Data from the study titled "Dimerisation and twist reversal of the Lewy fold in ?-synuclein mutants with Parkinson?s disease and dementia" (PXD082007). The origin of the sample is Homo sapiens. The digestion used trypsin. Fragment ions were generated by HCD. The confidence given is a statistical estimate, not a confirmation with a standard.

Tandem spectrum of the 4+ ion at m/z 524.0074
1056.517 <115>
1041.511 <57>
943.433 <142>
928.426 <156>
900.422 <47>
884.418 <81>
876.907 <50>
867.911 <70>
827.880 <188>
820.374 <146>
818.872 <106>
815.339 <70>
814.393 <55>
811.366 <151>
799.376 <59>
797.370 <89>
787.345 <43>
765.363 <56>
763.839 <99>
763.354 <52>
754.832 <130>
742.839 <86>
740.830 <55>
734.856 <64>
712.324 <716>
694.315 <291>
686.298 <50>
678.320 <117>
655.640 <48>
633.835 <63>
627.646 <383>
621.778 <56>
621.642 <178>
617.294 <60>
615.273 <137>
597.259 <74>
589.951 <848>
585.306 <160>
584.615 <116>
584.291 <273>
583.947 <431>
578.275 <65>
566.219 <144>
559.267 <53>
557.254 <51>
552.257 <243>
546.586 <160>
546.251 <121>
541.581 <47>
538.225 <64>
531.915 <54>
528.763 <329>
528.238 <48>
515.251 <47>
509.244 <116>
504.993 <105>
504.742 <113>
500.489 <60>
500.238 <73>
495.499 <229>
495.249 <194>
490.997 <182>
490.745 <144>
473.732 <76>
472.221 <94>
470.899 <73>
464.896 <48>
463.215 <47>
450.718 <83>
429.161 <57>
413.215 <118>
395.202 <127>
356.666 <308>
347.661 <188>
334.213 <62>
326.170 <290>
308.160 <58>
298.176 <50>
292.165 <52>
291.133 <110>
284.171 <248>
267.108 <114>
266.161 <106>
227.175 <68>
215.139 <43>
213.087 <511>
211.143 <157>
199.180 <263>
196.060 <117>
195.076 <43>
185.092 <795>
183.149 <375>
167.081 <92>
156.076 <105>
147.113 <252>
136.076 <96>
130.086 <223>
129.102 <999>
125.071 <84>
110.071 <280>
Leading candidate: DPIIEDRHGGYKPSDEHK
Assignment confidence: 99%
PTMs: none; Formula: C90H137N27O31; Theoretical neutral mass: 2091.9974 Da; Explained intensity: 62%; Bond coverage: 13 of 17; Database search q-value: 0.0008; Protein match: Creatine kinase B-type (CKB, P12277); Residues: 90-107; Residues whose order the peaks leave open: R7-H8, G9-K12
Peak labels: 129.102 -> y(1)-H2O; 589.951 -> y(15)^3; 185.092 -> a(2); 712.324 -> y(6); 213.087 -> b(2); 627.646 -> y(16)^3; 183.149 -> int. PI-CO; 356.666 -> y(6)^2; 694.315 -> y(6)-H2O; 326.170 -> b(3); 110.071 -> immonium H; 199.180 -> int. II-CO; 147.113 -> y(1); 284.171 -> y(2); 552.257 -> y(14)^3; 495.499 -> y(17)^4 isotope; 130.086 -> y(1)-NH3; 495.249 -> y(17)^4; 347.661 -> y(6)-H2O^2; 827.880 -> y(14)^2; 211.143 -> int. PI; 566.219 -> int. PSDEH; 615.273 -> y(5); 395.202 -> y(3)-H2O; 413.215 -> y(3); 509.244 -> y(13)^3; 267.108 -> int. EH; 266.161 -> y(2)-H2O; 818.872 -> y(14)-H2O^2; 136.076 -> immonium Y; 884.418 -> y(15)^2; 597.259 -> y(5)-H2O; 470.899 -> y(12)^3; 227.175 -> int. II; 308.160 -> b(3)-H2O; 429.161 -> int. PSDE; 559.267 -> y(10)^2; 763.354 -> y(13)^2; 292.165 -> int. YK; 298.176 -> a(3); 528.238 -> y(4); 195.076 -> b(2)-H2O